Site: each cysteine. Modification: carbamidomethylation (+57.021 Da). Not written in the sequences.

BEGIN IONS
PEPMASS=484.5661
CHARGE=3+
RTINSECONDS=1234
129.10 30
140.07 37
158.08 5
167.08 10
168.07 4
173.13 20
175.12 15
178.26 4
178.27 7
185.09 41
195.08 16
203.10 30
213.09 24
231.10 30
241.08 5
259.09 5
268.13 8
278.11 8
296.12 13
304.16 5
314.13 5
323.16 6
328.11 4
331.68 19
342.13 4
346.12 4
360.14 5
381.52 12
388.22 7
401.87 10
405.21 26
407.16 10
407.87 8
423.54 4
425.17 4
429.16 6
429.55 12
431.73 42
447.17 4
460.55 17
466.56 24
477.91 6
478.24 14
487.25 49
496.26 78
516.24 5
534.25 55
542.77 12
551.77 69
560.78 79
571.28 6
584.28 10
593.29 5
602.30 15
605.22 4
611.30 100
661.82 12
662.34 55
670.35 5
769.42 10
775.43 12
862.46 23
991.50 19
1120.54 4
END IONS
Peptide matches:
- ETTEESIKETER | 0.99
Modifications: none; Chemical formula: C58H98N16O27; Cleavages seen: 11 of 11; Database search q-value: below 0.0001; Precursor neutral mass: 1450.676 Da
Interpreted peaks: 175.12 [y1]; 304.16 [y2]; 405.21 [y3]; 534.25 [y4]; 662.34 [y5]; 331.68 [y5^2]; 775.43 [y6]; 388.22 [y6^2]; 862.46 [y7]; 431.73 [y7^2]; 991.50 [y8]; 496.26 [y8^2]; 1120.54 [y9]; 560.78 [y9^2]; 611.30 [y10^2]; 407.87 [y10^3]; 661.82 [y11^2]; 231.10 [b2]; 516.24 [y4-18]; 323.16 [y5-17^2]; 487.25 [y8-18^2]; 551.77 [y9-18^2]; 602.30 [y10-18^2]; 213.09 [b2-18]; 314.13 [b3-18]; 203.10 [a2]; 241.08 [internal EE-18]; 259.09 [internal EE]; 328.11 [internal EES-18]; 342.13 [internal TEE-18]; 346.12 [internal EES]; 360.14 [internal TEE]; 447.17 [internal TEES]

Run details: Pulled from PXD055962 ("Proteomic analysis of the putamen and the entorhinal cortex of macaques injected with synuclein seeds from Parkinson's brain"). Conditions of this sample: organism: Papio (baboon). The sample was digested using trypsin. Instrument = Orbitrap Fusion Lumos; fragmentation = HCD.